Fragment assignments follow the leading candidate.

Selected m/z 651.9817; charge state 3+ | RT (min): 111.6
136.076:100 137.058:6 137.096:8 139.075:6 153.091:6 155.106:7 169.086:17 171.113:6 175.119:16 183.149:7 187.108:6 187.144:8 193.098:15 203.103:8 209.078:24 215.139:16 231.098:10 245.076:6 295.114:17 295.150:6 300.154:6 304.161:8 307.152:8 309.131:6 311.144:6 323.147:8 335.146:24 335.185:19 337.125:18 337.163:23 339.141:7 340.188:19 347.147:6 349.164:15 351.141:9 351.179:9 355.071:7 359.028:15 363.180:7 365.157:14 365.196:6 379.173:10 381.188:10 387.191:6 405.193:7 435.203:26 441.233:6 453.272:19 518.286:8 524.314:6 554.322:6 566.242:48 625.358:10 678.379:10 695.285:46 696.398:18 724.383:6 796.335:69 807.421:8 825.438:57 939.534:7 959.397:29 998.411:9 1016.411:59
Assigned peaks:
136.076 imm. Y
171.113 a(2)+
175.119 y(1)+
203.103 int TE-CO
231.098 int TE
300.154 int ELG
304.161 y(2)+
339.141 y(5)-H2O++
340.188 int PLE
435.203 y(3)+
441.233 b(4)+
453.272 int PLEL
554.322 b(5)+
566.242 y(4)+
625.358 b(6)+
678.379 b(7)-H2O+
695.285 y(5)+
696.398 b(7)+
796.335 y(6)+
807.421 b(8)-H2O+
825.438 b(8)+
959.397 y(7)+
998.411 y(8)-H2O+
1016.411 y(8)+
Peptide call: TPLELAAELGYTEMMER, very strong
Mods: none; Formula: C84H136N20O29S2; Calculated monoisotopic mass: 1952.9224 Da; Precursor error: +0.5 ppm; Intensity explained: 59%; Cleavages seen: 13 of 16; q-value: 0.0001; Species: Giardia intestinalis; Observed mass: 1952.923 Da; Stretches of unproven order: T1-E4

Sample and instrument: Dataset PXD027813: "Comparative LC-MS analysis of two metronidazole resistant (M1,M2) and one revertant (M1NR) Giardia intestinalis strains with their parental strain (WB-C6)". Source species: Giardia lamblia ATCC 50803. The sample: material: trophozoite cells; medium: TYI-S-33; strain: WB-C6; genotype: parental, metronidazole sensitive. The peptides result from digestion with trypsin. Spectra were recorded on Q Exactive Plus using HCD fragmentation.